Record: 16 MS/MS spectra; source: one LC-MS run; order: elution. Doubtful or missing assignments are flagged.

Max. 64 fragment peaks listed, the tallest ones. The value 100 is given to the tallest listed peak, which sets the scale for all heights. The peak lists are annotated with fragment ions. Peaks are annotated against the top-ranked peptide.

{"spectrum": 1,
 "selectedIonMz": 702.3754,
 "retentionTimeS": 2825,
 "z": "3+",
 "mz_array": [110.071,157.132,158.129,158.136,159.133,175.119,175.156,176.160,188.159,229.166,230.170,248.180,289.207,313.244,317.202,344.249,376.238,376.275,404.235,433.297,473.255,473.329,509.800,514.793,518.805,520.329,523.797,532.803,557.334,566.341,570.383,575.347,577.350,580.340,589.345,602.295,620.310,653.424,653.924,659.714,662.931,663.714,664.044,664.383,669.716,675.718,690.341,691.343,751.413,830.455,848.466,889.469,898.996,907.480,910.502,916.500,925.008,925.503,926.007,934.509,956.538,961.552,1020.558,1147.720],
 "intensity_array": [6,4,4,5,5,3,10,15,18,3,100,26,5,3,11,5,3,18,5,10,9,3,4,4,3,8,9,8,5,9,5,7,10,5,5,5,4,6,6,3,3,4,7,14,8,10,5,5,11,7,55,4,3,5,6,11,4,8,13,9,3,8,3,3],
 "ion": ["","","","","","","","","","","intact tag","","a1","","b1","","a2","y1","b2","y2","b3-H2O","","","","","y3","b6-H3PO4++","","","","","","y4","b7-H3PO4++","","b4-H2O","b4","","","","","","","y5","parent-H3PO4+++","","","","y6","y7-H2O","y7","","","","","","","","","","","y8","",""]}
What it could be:
1. (tmt)-SSSES(ph)K(tmt)LPSSGSGK(tmt) (moderate, 70%)
2. (tmt)-SSS(ph)ESK(tmt)LPSSGSGK(tmt) (very low, 30%)

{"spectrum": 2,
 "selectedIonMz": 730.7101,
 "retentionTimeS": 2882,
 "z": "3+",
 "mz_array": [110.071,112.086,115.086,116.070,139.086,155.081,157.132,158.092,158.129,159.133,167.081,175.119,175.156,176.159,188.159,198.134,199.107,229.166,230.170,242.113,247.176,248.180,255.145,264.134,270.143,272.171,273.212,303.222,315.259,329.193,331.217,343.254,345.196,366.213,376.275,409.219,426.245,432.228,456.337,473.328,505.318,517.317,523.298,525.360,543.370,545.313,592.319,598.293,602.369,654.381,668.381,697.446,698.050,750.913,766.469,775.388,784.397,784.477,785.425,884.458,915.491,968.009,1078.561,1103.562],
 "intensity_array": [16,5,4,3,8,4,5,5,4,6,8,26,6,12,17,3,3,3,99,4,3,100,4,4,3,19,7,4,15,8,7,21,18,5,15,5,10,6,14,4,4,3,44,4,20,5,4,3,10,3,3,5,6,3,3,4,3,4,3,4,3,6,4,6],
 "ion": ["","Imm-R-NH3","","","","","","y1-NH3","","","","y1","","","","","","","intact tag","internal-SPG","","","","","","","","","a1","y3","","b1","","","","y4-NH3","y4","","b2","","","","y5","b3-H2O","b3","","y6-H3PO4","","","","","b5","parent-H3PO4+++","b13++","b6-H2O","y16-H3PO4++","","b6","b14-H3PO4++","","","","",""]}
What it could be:
1. (tmt)-IISPGSSTPSSTRS(ph)PPPGR (high, 90%)
Chemical formula: C87[13C]4H154N26[15N]O33P | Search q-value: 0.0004

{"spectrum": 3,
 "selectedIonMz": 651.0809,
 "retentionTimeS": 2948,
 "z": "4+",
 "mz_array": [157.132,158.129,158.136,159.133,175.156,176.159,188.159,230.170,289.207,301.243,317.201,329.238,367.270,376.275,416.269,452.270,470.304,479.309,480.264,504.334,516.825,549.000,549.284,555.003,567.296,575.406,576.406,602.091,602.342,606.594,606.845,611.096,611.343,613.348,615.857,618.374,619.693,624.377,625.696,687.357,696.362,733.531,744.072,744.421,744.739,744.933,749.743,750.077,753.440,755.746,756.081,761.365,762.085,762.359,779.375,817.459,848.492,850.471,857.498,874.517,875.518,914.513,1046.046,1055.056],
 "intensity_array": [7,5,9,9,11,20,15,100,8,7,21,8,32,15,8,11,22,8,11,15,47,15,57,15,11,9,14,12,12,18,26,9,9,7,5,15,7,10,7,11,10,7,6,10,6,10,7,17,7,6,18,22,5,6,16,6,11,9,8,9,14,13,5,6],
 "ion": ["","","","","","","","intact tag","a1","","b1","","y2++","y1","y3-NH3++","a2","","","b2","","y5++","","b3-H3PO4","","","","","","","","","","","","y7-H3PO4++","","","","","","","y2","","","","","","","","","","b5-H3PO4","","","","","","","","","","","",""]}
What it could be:
1. (tmt)-SYS(ph)PDGK(tmt)ES(ph)PSDK(tmt)K(tmt) (high, 90%)
2. (tmt)-SYSPDGK(tmt)ES(ph)PS(ph)DK(tmt)K(tmt) (very low, 5%)
Chemical formula: C96[13C]16H183N21[15N]4O40P2

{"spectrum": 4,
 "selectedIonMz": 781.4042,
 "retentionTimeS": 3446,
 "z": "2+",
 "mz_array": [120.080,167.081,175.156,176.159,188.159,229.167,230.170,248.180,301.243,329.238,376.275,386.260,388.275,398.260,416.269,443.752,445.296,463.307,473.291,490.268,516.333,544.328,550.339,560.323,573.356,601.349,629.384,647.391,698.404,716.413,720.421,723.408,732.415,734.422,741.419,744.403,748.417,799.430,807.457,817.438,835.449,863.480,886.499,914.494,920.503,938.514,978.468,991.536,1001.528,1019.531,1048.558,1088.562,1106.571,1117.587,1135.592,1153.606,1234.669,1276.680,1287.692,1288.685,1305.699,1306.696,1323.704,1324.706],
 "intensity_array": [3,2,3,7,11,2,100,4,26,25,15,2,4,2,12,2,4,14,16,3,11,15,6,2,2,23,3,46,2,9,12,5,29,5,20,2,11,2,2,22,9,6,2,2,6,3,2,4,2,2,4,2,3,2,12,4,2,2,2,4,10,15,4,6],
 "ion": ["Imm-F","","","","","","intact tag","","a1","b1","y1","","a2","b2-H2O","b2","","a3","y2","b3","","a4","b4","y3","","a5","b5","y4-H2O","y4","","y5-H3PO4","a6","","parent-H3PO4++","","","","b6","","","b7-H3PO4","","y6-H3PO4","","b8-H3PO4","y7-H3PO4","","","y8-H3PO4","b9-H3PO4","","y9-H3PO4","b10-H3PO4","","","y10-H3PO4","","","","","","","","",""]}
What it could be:
1. (tmt)-VSGAGFS(ph)PSSK(tmt) (very high, 99%)
Chemical formula: C60[13C]8H111N14[15N]2O23P

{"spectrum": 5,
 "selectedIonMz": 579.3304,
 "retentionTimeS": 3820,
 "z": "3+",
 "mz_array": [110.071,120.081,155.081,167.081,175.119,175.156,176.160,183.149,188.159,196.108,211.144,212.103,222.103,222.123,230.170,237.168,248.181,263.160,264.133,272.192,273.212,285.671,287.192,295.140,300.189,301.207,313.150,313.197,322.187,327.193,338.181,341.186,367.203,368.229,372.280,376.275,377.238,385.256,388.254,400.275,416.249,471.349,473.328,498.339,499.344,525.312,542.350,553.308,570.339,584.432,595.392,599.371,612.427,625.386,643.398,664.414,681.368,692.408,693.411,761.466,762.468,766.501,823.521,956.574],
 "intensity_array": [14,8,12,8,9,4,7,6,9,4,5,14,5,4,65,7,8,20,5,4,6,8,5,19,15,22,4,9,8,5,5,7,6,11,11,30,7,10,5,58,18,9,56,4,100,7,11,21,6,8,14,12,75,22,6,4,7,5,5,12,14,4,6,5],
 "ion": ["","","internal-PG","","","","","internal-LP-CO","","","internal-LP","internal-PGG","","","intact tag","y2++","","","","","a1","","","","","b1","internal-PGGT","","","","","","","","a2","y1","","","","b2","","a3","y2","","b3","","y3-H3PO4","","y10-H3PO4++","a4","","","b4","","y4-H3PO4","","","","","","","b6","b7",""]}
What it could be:
1. (tmt)-AVVLPGGTATS(ph)PK(tmt) (high, 90%)
2. (tmt)-AVVLPGGTAT(ph)SPK(tmt) (very low, 5%)
Chemical formula: C69[13C]8H133N16[15N]2O24P

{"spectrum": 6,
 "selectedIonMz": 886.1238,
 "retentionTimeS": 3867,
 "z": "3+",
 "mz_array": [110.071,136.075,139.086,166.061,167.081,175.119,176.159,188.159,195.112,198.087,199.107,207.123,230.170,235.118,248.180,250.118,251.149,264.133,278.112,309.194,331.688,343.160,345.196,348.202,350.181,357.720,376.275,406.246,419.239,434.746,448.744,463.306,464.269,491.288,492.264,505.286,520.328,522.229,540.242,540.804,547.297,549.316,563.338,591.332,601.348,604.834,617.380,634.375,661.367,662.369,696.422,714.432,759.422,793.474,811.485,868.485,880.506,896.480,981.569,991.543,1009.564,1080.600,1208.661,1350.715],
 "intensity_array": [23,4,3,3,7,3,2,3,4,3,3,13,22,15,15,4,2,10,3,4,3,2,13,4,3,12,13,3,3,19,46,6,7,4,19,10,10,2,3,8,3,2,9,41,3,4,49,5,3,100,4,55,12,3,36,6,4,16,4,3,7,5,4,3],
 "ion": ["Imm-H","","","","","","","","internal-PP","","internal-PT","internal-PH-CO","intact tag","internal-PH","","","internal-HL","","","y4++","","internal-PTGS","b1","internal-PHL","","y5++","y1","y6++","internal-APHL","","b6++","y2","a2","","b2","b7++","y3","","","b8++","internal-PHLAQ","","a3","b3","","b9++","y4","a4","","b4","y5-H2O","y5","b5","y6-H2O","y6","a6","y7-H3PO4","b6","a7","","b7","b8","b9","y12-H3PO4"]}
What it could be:
1. (tmt)-DFVAPHLAQPTGSQS(ph)PPPGSK(tmt) (high, 90%)
2. (tmt)-DFVAPHLAQPTGS(ph)QSPPPGSK(tmt) (very low, 5%)
Chemical formula: C110[13C]8H185N28[15N]2O37P

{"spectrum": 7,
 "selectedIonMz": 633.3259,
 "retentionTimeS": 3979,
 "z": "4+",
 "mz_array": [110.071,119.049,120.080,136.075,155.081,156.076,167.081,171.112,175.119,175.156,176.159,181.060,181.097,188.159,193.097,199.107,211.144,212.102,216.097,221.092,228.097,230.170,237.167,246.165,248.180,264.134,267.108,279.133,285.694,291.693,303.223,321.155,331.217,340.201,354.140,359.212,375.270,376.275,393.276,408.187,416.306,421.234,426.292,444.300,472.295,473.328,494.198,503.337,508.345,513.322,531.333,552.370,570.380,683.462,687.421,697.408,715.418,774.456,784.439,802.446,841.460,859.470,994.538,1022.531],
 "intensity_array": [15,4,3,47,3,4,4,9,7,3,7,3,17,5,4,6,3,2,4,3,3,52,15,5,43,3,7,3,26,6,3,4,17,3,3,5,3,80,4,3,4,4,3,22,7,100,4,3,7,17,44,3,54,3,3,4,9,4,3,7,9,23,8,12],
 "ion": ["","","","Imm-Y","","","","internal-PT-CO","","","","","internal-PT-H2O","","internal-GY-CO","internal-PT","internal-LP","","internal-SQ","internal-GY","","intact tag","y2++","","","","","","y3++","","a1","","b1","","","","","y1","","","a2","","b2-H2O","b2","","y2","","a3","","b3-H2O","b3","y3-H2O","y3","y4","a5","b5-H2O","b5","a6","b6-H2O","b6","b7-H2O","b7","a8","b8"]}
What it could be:
1. (tmt)-TLSPSSGYSSQSGT(ph)PTLPPK(tmt) (low, 60%)
2. (tmt)-TLSPSSGYSS(ph)QSGTPTLPPK(tmt) (very low, 10%)
3. (tmt)-TLSPSSGYSSQS(ph)GTPTLPPK(tmt) (very low, 10%)
4. (tmt)-TLSPSSGYS(ph)SQSGTPTLPPK(tmt) (very low, 10%)

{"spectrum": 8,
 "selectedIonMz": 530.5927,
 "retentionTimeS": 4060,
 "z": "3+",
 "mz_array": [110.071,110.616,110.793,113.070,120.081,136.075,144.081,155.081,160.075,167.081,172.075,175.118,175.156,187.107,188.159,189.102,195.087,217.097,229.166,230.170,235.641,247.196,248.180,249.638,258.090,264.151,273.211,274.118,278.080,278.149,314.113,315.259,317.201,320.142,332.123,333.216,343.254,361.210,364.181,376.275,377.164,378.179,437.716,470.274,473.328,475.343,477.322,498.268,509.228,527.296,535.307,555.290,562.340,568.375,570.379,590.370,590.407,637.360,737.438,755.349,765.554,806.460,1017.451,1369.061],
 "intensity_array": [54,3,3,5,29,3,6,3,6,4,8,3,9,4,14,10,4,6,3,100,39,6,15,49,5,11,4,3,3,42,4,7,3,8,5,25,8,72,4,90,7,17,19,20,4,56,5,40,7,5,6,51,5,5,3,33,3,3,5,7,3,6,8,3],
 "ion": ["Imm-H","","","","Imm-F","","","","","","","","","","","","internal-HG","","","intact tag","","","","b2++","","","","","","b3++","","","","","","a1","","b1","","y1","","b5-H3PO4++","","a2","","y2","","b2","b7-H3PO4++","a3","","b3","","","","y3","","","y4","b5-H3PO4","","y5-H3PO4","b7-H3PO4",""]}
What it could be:
1. (tmt)-MHGMS(ph)FDVK(tmt) (very high, 99%)
Chemical formula: C61[13C]8H111N14[15N]2O20PS2 | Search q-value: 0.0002

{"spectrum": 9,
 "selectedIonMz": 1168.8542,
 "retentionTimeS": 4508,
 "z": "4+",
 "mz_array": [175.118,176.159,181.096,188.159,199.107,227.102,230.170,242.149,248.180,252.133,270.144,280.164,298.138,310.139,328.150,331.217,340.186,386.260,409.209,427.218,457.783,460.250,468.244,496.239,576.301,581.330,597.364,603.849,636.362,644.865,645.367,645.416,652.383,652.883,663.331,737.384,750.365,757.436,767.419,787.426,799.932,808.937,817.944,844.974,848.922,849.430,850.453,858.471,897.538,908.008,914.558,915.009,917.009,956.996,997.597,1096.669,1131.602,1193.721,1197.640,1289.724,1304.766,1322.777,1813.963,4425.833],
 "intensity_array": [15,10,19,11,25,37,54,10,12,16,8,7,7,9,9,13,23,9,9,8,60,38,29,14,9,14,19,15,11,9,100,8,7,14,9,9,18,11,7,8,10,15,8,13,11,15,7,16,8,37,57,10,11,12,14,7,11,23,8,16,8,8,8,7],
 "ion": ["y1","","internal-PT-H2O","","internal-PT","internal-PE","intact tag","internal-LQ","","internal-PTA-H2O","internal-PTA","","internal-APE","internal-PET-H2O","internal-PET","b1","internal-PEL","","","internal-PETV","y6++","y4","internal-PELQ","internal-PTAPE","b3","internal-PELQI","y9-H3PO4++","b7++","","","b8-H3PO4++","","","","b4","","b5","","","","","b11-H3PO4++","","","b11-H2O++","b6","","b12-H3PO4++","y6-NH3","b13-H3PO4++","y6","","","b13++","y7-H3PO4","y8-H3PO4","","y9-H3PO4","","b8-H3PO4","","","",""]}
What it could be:
1. (tmt)-TNMSSVK(tmt)T(ph)PETVVPTAPELQISTSTDQPVT(ph)PK(tmt)PTSR (high, 85%)
2. other (very low, 15%)
Chemical formula: C187[13C]12H336N47[15N]3O71P2S

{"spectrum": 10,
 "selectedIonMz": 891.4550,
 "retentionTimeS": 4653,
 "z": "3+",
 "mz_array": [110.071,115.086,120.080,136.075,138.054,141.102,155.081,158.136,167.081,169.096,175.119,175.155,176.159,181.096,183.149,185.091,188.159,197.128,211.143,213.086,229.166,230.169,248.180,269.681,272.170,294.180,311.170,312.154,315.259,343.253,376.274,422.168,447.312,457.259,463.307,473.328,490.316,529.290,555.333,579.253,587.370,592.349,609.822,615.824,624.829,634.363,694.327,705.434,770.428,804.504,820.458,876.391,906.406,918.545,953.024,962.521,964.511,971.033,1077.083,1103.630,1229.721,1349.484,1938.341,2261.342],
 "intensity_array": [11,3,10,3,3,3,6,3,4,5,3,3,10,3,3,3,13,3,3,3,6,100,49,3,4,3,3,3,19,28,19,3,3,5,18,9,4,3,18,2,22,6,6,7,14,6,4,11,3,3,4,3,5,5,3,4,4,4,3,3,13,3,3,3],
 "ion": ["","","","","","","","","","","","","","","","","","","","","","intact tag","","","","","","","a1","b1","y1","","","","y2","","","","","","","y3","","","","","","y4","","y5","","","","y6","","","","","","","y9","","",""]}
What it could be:
1. (tmt)-LPNNS(ph)SRPST(ph)PTINVLESK(tmt) (very low, 25%)
2. (tmt)-LPNNSS(ph)RPST(ph)PTINVLESK(tmt) (very low, 25%)
3. (tmt)-LPNNSSRPS(ph)T(ph)PTINVLESK(tmt) (very low, 15%)
4. (tmt)-LPNNS(ph)S(ph)RPSTPTINVLESK(tmt) (very low, 10%)
5. other (very low, 25%)

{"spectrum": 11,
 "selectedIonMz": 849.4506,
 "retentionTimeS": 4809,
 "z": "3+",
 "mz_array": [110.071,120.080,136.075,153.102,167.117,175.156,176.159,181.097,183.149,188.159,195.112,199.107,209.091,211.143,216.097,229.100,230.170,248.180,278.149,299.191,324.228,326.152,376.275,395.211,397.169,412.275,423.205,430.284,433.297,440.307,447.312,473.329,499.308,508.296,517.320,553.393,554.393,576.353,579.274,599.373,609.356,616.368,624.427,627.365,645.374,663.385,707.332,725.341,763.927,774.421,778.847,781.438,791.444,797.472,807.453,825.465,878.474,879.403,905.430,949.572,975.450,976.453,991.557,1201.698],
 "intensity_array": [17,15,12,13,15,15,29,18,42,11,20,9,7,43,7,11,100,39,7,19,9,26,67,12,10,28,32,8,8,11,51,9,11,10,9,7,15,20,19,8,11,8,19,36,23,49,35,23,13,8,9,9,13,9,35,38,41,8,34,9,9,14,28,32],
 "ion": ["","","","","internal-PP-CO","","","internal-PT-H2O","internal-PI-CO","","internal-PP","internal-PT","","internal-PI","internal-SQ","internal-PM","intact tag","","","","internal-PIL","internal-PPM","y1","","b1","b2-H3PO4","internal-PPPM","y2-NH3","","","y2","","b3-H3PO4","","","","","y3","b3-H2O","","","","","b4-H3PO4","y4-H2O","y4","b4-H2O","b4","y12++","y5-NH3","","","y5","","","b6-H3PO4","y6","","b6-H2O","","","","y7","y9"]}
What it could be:
1. (tmt)-S(ph)LSQPTPPPMPILSQSEAK(tmt) (very high, 98%)
Chemical formula: C104[13C]8H187N24[15N]2O36PS

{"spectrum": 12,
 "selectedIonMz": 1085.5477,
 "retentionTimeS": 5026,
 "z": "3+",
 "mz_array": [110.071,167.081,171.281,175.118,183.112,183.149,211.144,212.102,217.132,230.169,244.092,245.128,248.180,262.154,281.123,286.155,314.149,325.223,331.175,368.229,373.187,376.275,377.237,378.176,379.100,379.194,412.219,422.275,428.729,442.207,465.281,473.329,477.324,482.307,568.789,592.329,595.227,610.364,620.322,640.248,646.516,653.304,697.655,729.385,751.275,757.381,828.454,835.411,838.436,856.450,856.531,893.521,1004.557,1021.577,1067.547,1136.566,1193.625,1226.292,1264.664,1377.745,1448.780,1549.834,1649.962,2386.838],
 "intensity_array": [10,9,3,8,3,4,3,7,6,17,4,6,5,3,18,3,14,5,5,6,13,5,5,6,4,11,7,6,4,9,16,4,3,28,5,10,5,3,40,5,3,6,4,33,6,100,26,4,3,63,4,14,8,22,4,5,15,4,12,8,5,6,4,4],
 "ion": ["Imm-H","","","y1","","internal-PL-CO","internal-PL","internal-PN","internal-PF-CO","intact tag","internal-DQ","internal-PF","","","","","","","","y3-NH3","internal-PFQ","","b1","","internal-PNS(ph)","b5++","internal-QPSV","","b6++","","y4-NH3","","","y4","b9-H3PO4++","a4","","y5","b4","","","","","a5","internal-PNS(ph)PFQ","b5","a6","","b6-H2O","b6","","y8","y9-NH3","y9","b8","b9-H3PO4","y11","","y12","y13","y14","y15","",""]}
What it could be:
1. (tmt)-FGGEHVPNS(ph)PFQVTALAGDQPSVQPPLR (very high, 99%)
Chemical formula: C140[13C]4H222N38[15N]O45P | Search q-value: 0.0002

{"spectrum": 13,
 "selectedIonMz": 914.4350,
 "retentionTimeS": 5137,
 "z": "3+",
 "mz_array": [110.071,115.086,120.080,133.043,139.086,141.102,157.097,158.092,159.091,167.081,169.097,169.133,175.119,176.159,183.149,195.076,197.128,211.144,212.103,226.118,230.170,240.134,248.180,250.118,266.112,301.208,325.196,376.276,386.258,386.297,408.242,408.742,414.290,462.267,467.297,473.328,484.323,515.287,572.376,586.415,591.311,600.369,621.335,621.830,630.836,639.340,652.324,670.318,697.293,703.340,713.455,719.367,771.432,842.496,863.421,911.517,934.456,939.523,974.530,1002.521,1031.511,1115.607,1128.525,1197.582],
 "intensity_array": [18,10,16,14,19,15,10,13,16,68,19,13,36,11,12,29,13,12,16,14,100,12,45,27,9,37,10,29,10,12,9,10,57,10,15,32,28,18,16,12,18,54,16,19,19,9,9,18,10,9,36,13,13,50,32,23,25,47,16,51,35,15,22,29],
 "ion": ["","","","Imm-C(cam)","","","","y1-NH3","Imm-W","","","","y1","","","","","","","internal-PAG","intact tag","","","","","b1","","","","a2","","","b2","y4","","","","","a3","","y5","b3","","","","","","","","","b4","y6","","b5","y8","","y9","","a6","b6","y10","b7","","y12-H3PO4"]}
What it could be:
1. (tmt)-AIWIEC(cam)LPSM(ox)PS(ph)PAGSQELSSR (high, 95%)
2. (tmt)-AIWIEC(cam)LPS(ph)M(ox)PSPAGSQELSSR (very low, 5%)
Chemical formula: C112[13C]4H187N29[15N]O40PS2

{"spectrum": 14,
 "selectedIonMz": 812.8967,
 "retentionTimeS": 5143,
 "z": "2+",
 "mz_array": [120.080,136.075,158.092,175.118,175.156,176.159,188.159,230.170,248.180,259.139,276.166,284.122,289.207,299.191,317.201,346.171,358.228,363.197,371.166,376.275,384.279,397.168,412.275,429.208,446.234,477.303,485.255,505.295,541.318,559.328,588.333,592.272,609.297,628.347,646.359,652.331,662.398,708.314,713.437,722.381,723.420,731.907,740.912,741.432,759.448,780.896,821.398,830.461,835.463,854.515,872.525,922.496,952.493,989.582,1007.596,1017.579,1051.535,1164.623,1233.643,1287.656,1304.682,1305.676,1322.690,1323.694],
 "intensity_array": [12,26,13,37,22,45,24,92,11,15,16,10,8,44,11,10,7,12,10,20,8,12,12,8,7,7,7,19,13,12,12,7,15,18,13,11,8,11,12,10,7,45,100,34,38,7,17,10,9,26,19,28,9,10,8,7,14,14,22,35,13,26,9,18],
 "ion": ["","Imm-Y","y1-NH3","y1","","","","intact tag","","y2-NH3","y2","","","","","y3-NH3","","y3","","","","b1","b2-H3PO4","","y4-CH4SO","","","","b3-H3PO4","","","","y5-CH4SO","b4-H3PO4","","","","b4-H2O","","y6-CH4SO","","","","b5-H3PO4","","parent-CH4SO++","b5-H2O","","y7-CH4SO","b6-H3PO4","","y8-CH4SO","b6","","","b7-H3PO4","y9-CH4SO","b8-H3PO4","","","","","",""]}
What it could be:
1. (tmt)-S(ph)LESLIYM(ox)STR (very high, 99%)
Chemical formula: C64[13C]4H115N15[15N]O25PS

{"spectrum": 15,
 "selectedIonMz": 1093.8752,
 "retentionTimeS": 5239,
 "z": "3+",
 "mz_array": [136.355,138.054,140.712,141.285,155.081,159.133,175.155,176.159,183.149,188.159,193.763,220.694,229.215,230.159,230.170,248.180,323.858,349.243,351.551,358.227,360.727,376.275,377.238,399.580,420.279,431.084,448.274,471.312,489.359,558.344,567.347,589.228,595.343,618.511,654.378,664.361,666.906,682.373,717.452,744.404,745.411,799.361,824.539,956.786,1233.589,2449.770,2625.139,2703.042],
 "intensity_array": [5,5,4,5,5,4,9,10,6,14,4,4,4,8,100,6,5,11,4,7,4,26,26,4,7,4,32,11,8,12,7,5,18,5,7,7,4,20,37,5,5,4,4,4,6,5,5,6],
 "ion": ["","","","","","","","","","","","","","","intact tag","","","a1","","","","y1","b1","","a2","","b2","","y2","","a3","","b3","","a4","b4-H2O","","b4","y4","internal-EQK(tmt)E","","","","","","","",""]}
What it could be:
1. (tmt)-FAFSPLS(ph)EEEEEDEQK(tmt)EPMLK(tmt) (high, 85%)
2. (tmt)-FAFS(ph)PLSEEEEEDEQK(tmt)EPMLK(tmt) (very low, 5%)
Chemical formula: C134[13C]12H227N27[15N]3O50PS | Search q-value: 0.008

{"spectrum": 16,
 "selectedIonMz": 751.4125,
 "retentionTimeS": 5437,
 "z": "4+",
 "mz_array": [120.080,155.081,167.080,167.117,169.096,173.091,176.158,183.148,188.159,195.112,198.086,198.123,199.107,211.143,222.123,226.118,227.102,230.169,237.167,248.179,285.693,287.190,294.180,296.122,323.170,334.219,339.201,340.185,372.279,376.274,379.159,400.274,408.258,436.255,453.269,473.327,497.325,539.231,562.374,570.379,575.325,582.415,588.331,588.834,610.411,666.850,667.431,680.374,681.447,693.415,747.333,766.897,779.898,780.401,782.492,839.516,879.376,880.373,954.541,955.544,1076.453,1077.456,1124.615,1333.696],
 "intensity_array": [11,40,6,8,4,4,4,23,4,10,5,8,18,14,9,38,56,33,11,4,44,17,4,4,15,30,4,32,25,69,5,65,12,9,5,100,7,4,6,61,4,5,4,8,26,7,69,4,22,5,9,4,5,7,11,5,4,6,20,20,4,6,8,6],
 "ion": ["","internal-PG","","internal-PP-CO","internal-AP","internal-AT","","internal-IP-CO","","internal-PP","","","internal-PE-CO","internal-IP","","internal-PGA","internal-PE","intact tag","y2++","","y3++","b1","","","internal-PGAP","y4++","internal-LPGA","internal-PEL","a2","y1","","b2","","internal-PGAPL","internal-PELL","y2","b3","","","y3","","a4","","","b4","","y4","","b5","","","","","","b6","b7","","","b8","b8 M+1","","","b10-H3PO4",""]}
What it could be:
1. (tmt)-GIPLATGDTS(ph)PEPELLPGAPLPPPK(tmt) (moderate, 75%)
2. (tmt)-GIPLATGDT(ph)SPEPELLPGAPLPPPK(tmt) (very low, 20%)

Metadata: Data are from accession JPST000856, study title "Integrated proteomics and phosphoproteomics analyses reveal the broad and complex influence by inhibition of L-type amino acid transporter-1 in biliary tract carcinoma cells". Species: Homo sapiens. Sample details: strain: KKU-213; material: biliary tract cancer cells; extract: IMAC phosphopeptide enrichment. Enzyme: trypsin. The measurements were made on Q Exactive.